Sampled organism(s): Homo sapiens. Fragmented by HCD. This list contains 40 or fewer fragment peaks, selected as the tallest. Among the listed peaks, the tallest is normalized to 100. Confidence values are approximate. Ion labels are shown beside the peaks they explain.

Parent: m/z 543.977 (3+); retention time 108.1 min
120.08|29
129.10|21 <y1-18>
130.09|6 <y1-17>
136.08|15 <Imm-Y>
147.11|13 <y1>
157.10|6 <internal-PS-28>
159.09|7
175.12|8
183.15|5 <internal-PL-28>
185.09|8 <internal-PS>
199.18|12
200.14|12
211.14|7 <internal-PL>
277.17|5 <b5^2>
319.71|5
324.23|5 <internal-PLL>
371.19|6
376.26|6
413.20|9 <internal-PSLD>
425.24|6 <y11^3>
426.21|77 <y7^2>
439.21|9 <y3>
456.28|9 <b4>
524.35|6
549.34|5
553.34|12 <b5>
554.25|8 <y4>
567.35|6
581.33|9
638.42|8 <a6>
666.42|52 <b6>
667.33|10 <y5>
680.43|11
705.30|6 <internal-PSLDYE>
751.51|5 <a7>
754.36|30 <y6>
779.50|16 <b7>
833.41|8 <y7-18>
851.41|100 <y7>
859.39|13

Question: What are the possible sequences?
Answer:
1. LKDVPLLPSLDYEK (prob. 99%)